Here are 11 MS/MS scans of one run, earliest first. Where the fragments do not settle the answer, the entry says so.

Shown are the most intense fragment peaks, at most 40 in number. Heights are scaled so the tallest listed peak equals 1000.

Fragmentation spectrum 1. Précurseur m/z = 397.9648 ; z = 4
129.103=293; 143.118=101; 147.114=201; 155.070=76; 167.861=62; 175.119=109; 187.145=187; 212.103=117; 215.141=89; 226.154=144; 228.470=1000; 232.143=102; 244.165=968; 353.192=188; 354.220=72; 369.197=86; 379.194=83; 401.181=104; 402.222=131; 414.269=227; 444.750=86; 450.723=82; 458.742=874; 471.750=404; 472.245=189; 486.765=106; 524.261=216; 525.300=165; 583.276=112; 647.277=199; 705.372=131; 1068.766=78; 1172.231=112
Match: HKRPGEPNMQGIPK (prob. 90%)
Modified residues: none | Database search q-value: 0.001 | Neutral mass: 1587.830 Da | Residues the ladder does not order: H1-E6, P7-N8, G11-I12
Peak assignments:
129.103=293 = y1-H2O; 143.118=101 = ?; 147.114=201 = y1; 155.070=76 = ?; 167.861=62 = ?; 175.119=109 = ?; 187.145=187 = ?; 212.103=117 = int PN; 215.141=89 = ?; 226.154=144 = y2-H2O; 228.470=1000 = ?; 232.143=102 = ?; 244.165=968 = y2; 353.192=188 = b6(2+); 354.220=72 = ?; 369.197=86 = ?; 379.194=83 = ?; 401.181=104 = ?; 402.222=131 = ?; 414.269=227 = y4; 444.750=86 = ?; 450.723=82 = ?; 458.742=874 = b8(2+); 471.750=404 = ?; 472.245=189 = ?; 486.765=106 = ?; 524.261=216 = b9(2+); 525.300=165 = y5-NH3; 583.276=112 = ?; 647.277=199 = ?; 705.372=131 = b6; 1068.766=78 = ?; 1172.231=112 = ?

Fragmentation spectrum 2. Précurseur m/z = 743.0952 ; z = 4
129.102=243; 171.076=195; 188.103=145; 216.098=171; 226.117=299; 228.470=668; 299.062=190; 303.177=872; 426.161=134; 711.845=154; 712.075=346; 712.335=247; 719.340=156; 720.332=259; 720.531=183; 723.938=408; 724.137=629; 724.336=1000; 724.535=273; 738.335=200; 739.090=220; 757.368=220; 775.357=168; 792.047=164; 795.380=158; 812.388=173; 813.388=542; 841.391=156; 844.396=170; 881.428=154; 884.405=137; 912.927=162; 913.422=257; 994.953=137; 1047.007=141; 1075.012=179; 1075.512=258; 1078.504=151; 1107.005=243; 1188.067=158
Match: QSTGSAPQGPAYHGVNRTDEM(+15.99)LHTDQR (prob. 90%)
Modified residues: oxidation on M21 | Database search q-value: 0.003 | Neutral mass: 2968.352 Da | Residues the ladder does not order: Q1-S2, T3-A6, P7-Q8, P10-Y12, G14-D25, Q26-R27
Peak assignments:
129.102=243 = ?; 171.076=195 = ?; 188.103=145 = a2; 216.098=171 = b2; 226.117=299 = int GPA; 228.470=668 = ?; 299.062=190 = ?; 303.177=872 = y2; 426.161=134 = ?; 711.845=154 = ?; 712.075=346 = ?; 712.335=247 = ?; 719.340=156 = y18(3+); 720.332=259 = ?; 720.531=183 = ?; 723.938=408 = ?; 724.137=629 = ?; 724.336=1000 = ?; 724.535=273 = ?; 738.335=200 = y19(3+); 739.090=220 = ?; 757.368=220 = ?; 775.357=168 = ?; 792.047=164 = ?; 795.380=158 = ?; 812.388=173 = ?; 813.388=542 = y21(3+); 841.391=156 = ?; 844.396=170 = y14(2+); 881.428=154 = ?; 884.405=137 = ?; 912.927=162 = y15(2+); 913.422=257 = y15(2+) M+1; 994.953=137 = ?; 1047.007=141 = ?; 1075.012=179 = y19-CH4SO(2+); 1075.512=258 = y19-CH4SO(2+) M+1; 1078.504=151 = y18(2+); 1107.005=243 = y19(2+); 1188.067=158 = ?

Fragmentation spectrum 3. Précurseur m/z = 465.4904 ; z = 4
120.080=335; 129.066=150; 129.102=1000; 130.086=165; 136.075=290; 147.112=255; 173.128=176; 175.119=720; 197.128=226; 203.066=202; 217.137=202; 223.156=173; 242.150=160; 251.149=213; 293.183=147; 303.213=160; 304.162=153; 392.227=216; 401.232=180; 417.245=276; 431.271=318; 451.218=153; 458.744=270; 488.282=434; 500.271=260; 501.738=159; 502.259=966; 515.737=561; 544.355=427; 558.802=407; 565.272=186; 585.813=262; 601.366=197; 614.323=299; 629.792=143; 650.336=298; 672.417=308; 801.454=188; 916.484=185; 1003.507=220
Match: HLAQEHAGGEVELAIER (prob. 99%)
Modified residues: none | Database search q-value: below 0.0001 | Neutral mass: 1857.932 Da | Residues the ladder does not order: H1-L2, A3-G9
Peak assignments:
120.080=335 = ?; 129.066=150 = ?; 129.102=1000 = ?; 130.086=165 = ?; 136.075=290 = ?; 147.112=255 = ?; 173.128=176 = ?; 175.119=720 = y1; 197.128=226 = ?; 203.066=202 = ?; 217.137=202 = ?; 223.156=173 = a2; 242.150=160 = ?; 251.149=213 = b2; 293.183=147 = ?; 303.213=160 = ?; 304.162=153 = y2; 392.227=216 = ?; 401.232=180 = ?; 417.245=276 = y3; 431.271=318 = ?; 451.218=153 = b9(2+); 458.744=270 = ?; 488.282=434 = y4; 500.271=260 = ?; 501.738=159 = ?; 502.259=966 = ?; 515.737=561 = b10(2+); 544.355=427 = ?; 558.802=407 = ?; 565.272=186 = b11(2+); 585.813=262 = ?; 601.366=197 = y5; 614.323=299 = ?; 629.792=143 = b12(2+); 650.336=298 = ?; 672.417=308 = ?; 801.454=188 = ?; 916.484=185 = ?; 1003.507=220 = ?
Looks chimeric with: LKEELQLSDEQLQKR (4+), giving 303.213 y2; 431.271 y3; 500.271 b4; 544.355 y4; 672.417 y5; 801.454 y6; 916.484 y7

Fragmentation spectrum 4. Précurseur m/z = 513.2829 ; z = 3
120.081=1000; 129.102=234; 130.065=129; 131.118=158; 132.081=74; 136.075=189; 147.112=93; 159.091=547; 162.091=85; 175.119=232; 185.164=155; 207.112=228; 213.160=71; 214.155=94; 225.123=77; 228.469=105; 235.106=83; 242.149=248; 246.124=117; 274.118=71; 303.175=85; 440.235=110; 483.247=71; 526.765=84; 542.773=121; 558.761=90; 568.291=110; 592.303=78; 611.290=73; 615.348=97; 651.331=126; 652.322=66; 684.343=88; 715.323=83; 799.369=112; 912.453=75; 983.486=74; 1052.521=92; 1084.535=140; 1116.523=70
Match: IQIVTALDHNTQGK (prob. 99%)
Modified residues: none | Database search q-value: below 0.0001 | Neutral mass: 1536.827 Da | Residues the ladder does not order: I1-Q2, H9-G13
Peak assignments:
120.081=1000 = ?; 129.102=234 = y1-H2O; 130.065=129 = ?; 131.118=158 = ?; 132.081=74 = ?; 136.075=189 = ?; 147.112=93 = y1; 159.091=547 = ?; 162.091=85 = ?; 175.119=232 = ?; 185.164=155 = ?; 207.112=228 = ?; 213.160=71 = ?; 214.155=94 = a2; 225.123=77 = b2-NH3; 228.469=105 = ?; 235.106=83 = ?; 242.149=248 = b2; 246.124=117 = ?; 274.118=71 = ?; 303.175=85 = ?; 440.235=110 = ?; 483.247=71 = y9-H2O(2+); 526.765=84 = ?; 542.773=121 = y10(2+); 558.761=90 = ?; 568.291=110 = ?; 592.303=78 = y11(2+); 611.290=73 = ?; 615.348=97 = ?; 651.331=126 = ?; 652.322=66 = ?; 684.343=88 = y6; 715.323=83 = ?; 799.369=112 = y7; 912.453=75 = y8; 983.486=74 = y9; 1052.521=92 = ?; 1084.535=140 = y10; 1116.523=70 = ?

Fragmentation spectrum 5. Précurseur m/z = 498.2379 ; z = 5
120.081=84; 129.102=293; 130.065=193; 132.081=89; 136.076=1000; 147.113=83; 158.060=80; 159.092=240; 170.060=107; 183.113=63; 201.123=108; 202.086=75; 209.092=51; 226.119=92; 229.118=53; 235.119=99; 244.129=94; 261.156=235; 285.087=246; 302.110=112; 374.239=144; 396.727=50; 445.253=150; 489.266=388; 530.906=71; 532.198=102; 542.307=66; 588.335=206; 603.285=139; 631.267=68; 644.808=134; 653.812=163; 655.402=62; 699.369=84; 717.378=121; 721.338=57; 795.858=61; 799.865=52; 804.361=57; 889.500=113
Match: WDPDKAGDKPHMQTYEVDLNK (prob. 90%)
Modified residues: none | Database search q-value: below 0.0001 | Neutral mass: 2486.153 Da | Residues the ladder does not order: W1-D2, P3-T14
Peak assignments:
120.081=84 = ?; 129.102=293 = y1-H2O; 130.065=193 = ?; 132.081=89 = ?; 136.076=1000 = imm. Y; 147.113=83 = y1; 158.060=80 = ?; 159.092=240 = imm. W; 170.060=107 = ?; 183.113=63 = ?; 201.123=108 = int EV-CO; 202.086=75 = ?; 209.092=51 = ?; 226.119=92 = ?; 229.118=53 = int EV; 235.119=99 = int PH; 244.129=94 = y2-NH3; 261.156=235 = y2; 285.087=246 = ?; 302.110=112 = b2; 374.239=144 = y3; 396.727=50 = ?; 445.253=150 = ?; 489.266=388 = y4; 530.906=71 = ?; 532.198=102 = ?; 542.307=66 = ?; 588.335=206 = y5; 603.285=139 = ?; 631.267=68 = ?; 644.808=134 = ?; 653.812=163 = ?; 655.402=62 = ?; 699.369=84 = y6-H2O; 717.378=121 = y6; 721.338=57 = ?; 795.858=61 = b14-NH3(2+); 799.865=52 = ?; 804.361=57 = b14(2+); 889.500=113 = ?

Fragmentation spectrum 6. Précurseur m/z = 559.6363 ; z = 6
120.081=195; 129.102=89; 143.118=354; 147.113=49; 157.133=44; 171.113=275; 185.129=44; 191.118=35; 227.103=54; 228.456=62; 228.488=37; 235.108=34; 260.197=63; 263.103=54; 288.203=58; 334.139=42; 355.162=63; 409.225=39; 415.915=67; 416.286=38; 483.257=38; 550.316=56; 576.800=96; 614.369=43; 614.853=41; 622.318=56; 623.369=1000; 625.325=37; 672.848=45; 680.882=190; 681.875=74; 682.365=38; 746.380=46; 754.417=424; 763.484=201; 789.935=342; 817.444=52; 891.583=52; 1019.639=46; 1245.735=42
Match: GPLRQTFTHNPLLQPGKDNPPNIPSSSSKPK (prob. 60%) / another sequence or form (prob. 40%)
Neutral mass: 3351.774 Da
Peak assignments:
120.081=195 = imm. F; 129.102=89 = y1-H2O; 143.118=354 = ?; 147.113=49 = y1; 157.133=44 = ?; 171.113=275 = ?; 185.129=44 = ?; 191.118=35 = ?; 227.103=54 = ?; 228.456=62 = ?; 228.488=37 = ?; 235.108=34 = ?; 260.197=63 = ?; 263.103=54 = ?; 288.203=58 = ?; 334.139=42 = ?; 355.162=63 = ?; 409.225=39 = y8(2+); 415.915=67 = ?; 416.286=38 = ?; 483.257=38 = ?; 550.316=56 = ?; 576.800=96 = b10(2+); 614.369=43 = ?; 614.853=41 = ?; 622.318=56 = ?; 623.369=1000 = ?; 625.325=37 = b11(2+); 672.848=45 = ?; 680.882=190 = ?; 681.875=74 = b12(2+); 682.365=38 = ?; 746.380=46 = ?; 754.417=424 = ?; 763.484=201 = ?; 789.935=342 = ?; 817.444=52 = y8; 891.583=52 = ?; 1019.639=46 = ?; 1245.735=42 = ?
Looks chimeric with: VAFDPEQKPLHGVLK (3+), giving 171.113 b2; 260.197 y2; 416.286 y4; 763.484 y7; 891.583 y8; 1019.639 y9; 1245.735 y11

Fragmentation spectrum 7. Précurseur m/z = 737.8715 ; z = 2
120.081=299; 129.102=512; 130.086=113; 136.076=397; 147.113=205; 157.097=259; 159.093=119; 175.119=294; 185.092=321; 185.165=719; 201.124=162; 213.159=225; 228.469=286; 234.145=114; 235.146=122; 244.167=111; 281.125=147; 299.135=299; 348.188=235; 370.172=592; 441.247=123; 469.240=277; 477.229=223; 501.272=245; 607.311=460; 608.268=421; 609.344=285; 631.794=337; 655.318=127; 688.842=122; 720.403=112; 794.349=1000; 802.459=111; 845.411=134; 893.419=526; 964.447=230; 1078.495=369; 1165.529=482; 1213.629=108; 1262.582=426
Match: VLPSNAVWMENSK (prob. 99%)
Modified residues: none | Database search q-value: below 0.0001 | Neutral mass: 1473.728 Da | Residues the ladder does not order: V1-L2
Peak assignments:
120.081=299 = ?; 129.102=512 = y1-H2O; 130.086=113 = y1-NH3; 136.076=397 = ?; 147.113=205 = y1; 157.097=259 = int PS-CO; 159.093=119 = imm. W; 175.119=294 = ?; 185.092=321 = int PS; 185.165=719 = a2; 201.124=162 = ?; 213.159=225 = b2; 228.469=286 = ?; 234.145=114 = y2; 235.146=122 = ?; 244.167=111 = ?; 281.125=147 = int PSN-H2O; 299.135=299 = int PSN; 348.188=235 = y3; 370.172=592 = int PSNA; 441.247=123 = ?; 469.240=277 = int PSNAV; 477.229=223 = y4; 501.272=245 = ?; 607.311=460 = ?; 608.268=421 = y5; 609.344=285 = ?; 631.794=337 = y11(2+); 655.318=127 = int PSNAVW; 688.842=122 = ?; 720.403=112 = ?; 794.349=1000 = y6; 802.459=111 = ?; 845.411=134 = ?; 893.419=526 = y7; 964.447=230 = y8; 1078.495=369 = y9; 1165.529=482 = y10; 1213.629=108 = ?; 1262.582=426 = y11

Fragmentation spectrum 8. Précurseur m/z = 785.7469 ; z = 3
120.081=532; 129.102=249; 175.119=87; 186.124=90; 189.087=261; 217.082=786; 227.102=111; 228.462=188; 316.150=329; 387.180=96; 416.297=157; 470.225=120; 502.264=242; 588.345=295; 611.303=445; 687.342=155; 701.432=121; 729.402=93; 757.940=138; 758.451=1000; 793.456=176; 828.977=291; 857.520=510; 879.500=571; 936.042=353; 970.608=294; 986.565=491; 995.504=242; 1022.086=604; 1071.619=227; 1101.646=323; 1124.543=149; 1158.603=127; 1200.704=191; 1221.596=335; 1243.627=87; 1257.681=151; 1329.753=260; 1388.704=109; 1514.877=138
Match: KLPAEEFLGEELALQGQPGNSK (prob. 60%) / another sequence or form (prob. 40%)
Neutral mass: 2354.219 Da
Peak assignments:
120.081=532 = imm. F; 129.102=249 = y1-H2O; 175.119=87 = ?; 186.124=90 = ?; 189.087=261 = ?; 217.082=786 = ?; 227.102=111 = ?; 228.462=188 = ?; 316.150=329 = ?; 387.180=96 = ?; 416.297=157 = ?; 470.225=120 = ?; 502.264=242 = y5; 588.345=295 = ?; 611.303=445 = ?; 687.342=155 = y7; 701.432=121 = ?; 729.402=93 = ?; 757.940=138 = ?; 758.451=1000 = ?; 793.456=176 = ?; 828.977=291 = ?; 857.520=510 = ?; 879.500=571 = ?; 936.042=353 = ?; 970.608=294 = ?; 986.565=491 = ?; 995.504=242 = b19-H2O(2+); 1022.086=604 = ?; 1071.619=227 = ?; 1101.646=323 = ?; 1124.543=149 = ?; 1158.603=127 = ?; 1200.704=191 = ?; 1221.596=335 = ?; 1243.627=87 = b11; 1257.681=151 = ?; 1329.753=260 = ?; 1388.704=109 = ?; 1514.877=138 = ?

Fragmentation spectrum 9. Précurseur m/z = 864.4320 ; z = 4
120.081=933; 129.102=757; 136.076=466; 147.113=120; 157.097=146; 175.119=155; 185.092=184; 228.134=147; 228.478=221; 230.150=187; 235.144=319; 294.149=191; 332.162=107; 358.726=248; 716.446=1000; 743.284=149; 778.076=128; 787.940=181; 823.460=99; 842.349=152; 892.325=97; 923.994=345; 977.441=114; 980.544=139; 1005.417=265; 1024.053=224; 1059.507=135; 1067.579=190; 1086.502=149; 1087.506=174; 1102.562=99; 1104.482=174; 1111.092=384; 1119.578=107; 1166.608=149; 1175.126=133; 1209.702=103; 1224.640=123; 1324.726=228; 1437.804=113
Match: VYCGPSPSCLVQSSSLSNAHIDYTTKPAIIFR (prob. 90%)
Modified residues: none | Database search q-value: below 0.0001 | Neutral mass: 3453.699 Da | Residues the ladder does not order: V1-L10, V11-Q12, S17-N18, Y23-K26, P27-F31
Peak assignments:
120.081=933 = imm. F; 129.102=757 = ?; 136.076=466 = imm. Y; 147.113=120 = ?; 157.097=146 = int PS-CO; 175.119=155 = y1; 185.092=184 = int PS; 228.134=147 = int VQ; 228.478=221 = ?; 230.150=187 = int TK; 235.144=319 = a2; 294.149=191 = ?; 332.162=107 = ?; 358.726=248 = y6(2+); 716.446=1000 = y6; 743.284=149 = ?; 778.076=128 = ?; 787.940=181 = y13(2+); 823.460=99 = y14(2+); 842.349=152 = ?; 892.325=97 = ?; 923.994=345 = y16(2+); 977.441=114 = ?; 980.544=139 = y17(2+); 1005.417=265 = ?; 1024.053=224 = y18(2+); 1059.507=135 = ?; 1067.579=190 = y19(2+); 1086.502=149 = ?; 1087.506=174 = ?; 1102.562=99 = ?; 1104.482=174 = ?; 1111.092=384 = y20(2+); 1119.578=107 = ?; 1166.608=149 = y21-NH3(2+); 1175.126=133 = ?; 1209.702=103 = y10; 1224.640=123 = y22(2+); 1324.726=228 = y11; 1437.804=113 = y12

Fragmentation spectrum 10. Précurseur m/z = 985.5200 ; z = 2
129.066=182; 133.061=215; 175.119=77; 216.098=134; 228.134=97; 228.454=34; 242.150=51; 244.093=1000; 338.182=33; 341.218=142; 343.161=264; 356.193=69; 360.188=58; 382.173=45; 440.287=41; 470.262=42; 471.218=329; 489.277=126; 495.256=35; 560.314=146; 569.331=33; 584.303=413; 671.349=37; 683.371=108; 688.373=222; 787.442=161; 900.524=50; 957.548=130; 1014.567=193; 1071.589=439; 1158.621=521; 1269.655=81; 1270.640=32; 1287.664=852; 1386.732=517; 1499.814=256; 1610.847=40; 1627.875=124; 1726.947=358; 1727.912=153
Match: QLDNIVGERGRLDSELR (prob. 80%) / QLNDIVGERGRLDSELR (prob. 10%)
The order of two neighbouring residues is in doubt.
Neutral mass: 1969.025 Da
Peak assignments, assuming the first:
129.066=182 = ?; 133.061=215 = ?; 175.119=77 = y1; 216.098=134 = ?; 228.134=97 = ?; 228.454=34 = ?; 242.150=51 = b2; 244.093=1000 = ?; 338.182=33 = ?; 341.218=142 = ?; 343.161=264 = int LDN; 356.193=69 = ?; 360.188=58 = ?; 382.173=45 = ?; 440.287=41 = ?; 470.262=42 = ?; 471.218=329 = b4; 489.277=126 = ?; 495.256=35 = ?; 560.314=146 = ?; 569.331=33 = ?; 584.303=413 = b5; 671.349=37 = ?; 683.371=108 = b6; 688.373=222 = ?; 787.442=161 = ?; 900.524=50 = ?; 957.548=130 = ?; 1014.567=193 = ?; 1071.589=439 = ?; 1158.621=521 = ?; 1269.655=81 = y11-H2O; 1270.640=32 = y11-NH3; 1287.664=852 = y11; 1386.732=517 = y12; 1499.814=256 = y13; 1610.847=40 = ?; 1627.875=124 = ?; 1726.947=358 = ?; 1727.912=153 = ?

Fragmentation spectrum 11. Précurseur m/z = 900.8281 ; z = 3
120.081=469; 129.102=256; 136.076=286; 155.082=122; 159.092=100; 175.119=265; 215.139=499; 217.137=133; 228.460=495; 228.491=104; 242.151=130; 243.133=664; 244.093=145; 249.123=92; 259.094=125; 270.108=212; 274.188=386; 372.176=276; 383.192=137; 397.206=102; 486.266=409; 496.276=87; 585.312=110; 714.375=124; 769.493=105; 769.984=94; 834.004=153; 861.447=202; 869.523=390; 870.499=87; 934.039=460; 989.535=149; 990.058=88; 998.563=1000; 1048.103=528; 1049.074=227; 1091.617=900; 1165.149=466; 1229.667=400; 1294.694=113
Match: LEEFSVEEAEVLQILTQVNVVRR (prob. 90%)
Modified residues: none | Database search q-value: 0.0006 | Neutral mass: 2699.462 Da | Residues the ladder does not order: L1-E2, V11-R22
Peak assignments:
120.081=469 = imm. F; 129.102=256 = ?; 136.076=286 = ?; 155.082=122 = ?; 159.092=100 = ?; 175.119=265 = y1; 215.139=499 = a2; 217.137=133 = ?; 228.460=495 = ?; 228.491=104 = ?; 242.151=130 = int LQ; 243.133=664 = b2; 244.093=145 = ?; 249.123=92 = ?; 259.094=125 = int EE; 270.108=212 = ?; 274.188=386 = ?; 372.176=276 = b3; 383.192=137 = ?; 397.206=102 = ?; 486.266=409 = ?; 496.276=87 = ?; 585.312=110 = ?; 714.375=124 = ?; 769.493=105 = y13(2+); 769.984=94 = ?; 834.004=153 = y14(2+); 861.447=202 = ?; 869.523=390 = y15(2+); 870.499=87 = ?; 934.039=460 = y16(2+); 989.535=149 = ?; 990.058=88 = y17-NH3(2+); 998.563=1000 = y17(2+); 1048.103=528 = y18(2+); 1049.074=227 = ?; 1091.617=900 = y19(2+); 1165.149=466 = y20(2+); 1229.667=400 = y21(2+); 1294.694=113 = ?

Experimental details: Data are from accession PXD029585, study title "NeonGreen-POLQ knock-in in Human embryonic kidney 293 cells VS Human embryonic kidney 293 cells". The sample was taken from Homo sapiens. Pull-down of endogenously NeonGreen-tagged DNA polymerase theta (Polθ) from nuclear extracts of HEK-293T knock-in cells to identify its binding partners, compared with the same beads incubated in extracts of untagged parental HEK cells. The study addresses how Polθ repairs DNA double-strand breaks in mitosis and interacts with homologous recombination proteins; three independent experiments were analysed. Experimental condition: strain: HEK-293T; material: nuclear extract; extract: mNeonGreen-Trap immunoprecipitation. Proteolysis was carried out with trypsin. Fragmentation by HCD; spectra measured on Orbitrap Exploris 480.